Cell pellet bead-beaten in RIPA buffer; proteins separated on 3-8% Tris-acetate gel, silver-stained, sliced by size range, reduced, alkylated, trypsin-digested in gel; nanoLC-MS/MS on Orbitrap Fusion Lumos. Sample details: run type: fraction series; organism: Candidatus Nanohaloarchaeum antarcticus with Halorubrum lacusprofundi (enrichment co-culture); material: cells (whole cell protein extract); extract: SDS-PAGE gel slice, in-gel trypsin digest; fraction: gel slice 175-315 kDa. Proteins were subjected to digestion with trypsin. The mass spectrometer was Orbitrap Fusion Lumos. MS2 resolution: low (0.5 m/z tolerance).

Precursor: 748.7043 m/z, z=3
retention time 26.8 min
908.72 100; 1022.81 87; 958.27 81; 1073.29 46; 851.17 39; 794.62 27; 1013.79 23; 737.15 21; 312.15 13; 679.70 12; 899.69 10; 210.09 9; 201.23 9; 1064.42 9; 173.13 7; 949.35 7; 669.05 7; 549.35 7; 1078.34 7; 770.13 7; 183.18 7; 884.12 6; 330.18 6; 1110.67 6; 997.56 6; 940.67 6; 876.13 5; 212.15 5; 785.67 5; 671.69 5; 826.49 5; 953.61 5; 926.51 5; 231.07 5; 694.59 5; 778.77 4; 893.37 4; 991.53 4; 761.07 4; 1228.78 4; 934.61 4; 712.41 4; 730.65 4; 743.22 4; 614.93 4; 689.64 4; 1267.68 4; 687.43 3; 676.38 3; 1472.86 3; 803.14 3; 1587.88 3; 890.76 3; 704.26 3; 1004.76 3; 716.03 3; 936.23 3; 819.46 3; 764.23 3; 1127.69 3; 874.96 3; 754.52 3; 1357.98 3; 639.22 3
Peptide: VTEVDLDDETGERHVTTSIK (prob. 99%)
Molecular formula: C93H154N26O38 | Calculated monoisotopic mass: 2243.0917 Da | Error: -0.3 ppm | Share of listed intensity explained: 71% | Cleavages seen: 11 of 19 | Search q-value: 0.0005 | Observed mass: 2243.091 Da | Order not shown by the fragments: G11-V15, T16-K20
Ions assigned:
m/z 549.35: y5
m/z 1127.69: y10
m/z 1228.78: y11
m/z 614.93: y11(2+)
m/z 679.70: y12(2+)
m/z 1472.86: y13
m/z 737.15: y13(2+)
m/z 1587.88: y14
m/z 794.62: y14(2+)
m/z 851.17: y15(2+)
m/z 908.72: y16(2+)
m/z 958.27: y17(2+)
m/z 1022.81: y18(2+)
m/z 1073.29: y19(2+)
m/z 201.23: b2
m/z 1013.79: y18-18(2+)
m/z 183.18: b2-18
m/z 312.15: b3-18
m/z 173.13: a2
m/z 1064.42: y19-18(2+) or y19-17(2+)